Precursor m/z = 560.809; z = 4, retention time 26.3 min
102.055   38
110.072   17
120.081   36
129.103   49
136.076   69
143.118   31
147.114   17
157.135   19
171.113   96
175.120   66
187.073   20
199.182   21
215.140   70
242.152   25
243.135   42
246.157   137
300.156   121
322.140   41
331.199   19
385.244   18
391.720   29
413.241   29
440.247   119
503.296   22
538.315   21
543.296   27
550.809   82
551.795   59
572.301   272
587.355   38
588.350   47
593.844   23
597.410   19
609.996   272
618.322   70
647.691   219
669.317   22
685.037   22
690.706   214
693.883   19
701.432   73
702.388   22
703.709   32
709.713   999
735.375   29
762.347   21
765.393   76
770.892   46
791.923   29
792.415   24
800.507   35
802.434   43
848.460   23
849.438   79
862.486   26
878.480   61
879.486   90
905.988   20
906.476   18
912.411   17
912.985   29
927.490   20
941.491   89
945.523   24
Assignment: IGELIGGSQREERLDVLEAR (almost certain, 99%)
Mods: none; Elemental formula: C94H162N30O33; Cleavages seen: 10 of 19; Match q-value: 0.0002; Source protein: Asparagine--tRNA ligase (asnS, Q72G53); Position in protein: 382-401; Observed mass: 2239.207 Da
Assignments:
102.055   38 = imm. E
110.072   17 = unknown
120.081   36 = unknown
129.103   49 = unknown
136.076   69 = unknown
143.118   31 = a2
147.114   17 = unknown
157.135   19 = unknown
171.113   96 = b2
175.120   66 = y1
187.073   20 = int. GE
199.182   21 = unknown
215.140   70 = int. EL-CO
242.152   25 = unknown
243.135   42 = int. EL
246.157   137 = y2
300.156   121 = b3
322.140   41 = unknown
331.199   19 = unknown
385.244   18 = a4
391.720   29 = unknown
413.241   29 = b4
440.247   119 = unknown
503.296   22 = unknown
538.315   21 = unknown
543.296   27 = unknown
550.809   82 = y9²⁺
551.795   59 = unknown
572.301   272 = y15³⁺
587.355   38 = y5
588.350   47 = unknown
593.844   23 = unknown
597.410   19 = unknown
609.996   272 = y16³⁺
618.322   70 = unknown
647.691   219 = y17³⁺
669.317   22 = unknown
685.037   22 = unknown
690.706   214 = y18³⁺
693.883   19 = unknown
701.432   73 = unknown
702.388   22 = y6
703.709   32 = unknown
709.713   999 = y19³⁺
735.375   29 = unknown
762.347   21 = unknown
765.393   76 = unknown
770.892   46 = unknown
791.923   29 = y13-H2O²⁺
792.415   24 = y13-NH3²⁺
800.507   35 = unknown
802.434   43 = unknown
848.460   23 = unknown
849.438   79 = y15-NH3²⁺
862.486   26 = unknown
878.480   61 = unknown
879.486   90 = unknown
905.988   20 = unknown
906.476   18 = unknown
912.411   17 = unknown
912.985   29 = unknown
927.490   20 = unknown
941.491   89 = unknown
945.523   24 = unknown
Probable second peptide in the scan: TGYVLTLQAR/2 at m/z 561.32, with b3 322.14, y5 588.35, y6 701.43, y7 800.51

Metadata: Organisms in this study: Nitratidesulfovibrio vulgaris str. Hildenborough and Methanococcus maripaludis S2. The sample: material: whole cells; medium: CCMA medium, anaerobic, 37 °C; time: stationary phase. Digested with trypsin. Acquisition details: instrument Orbitrap Exploris 480, fragmentation HCD.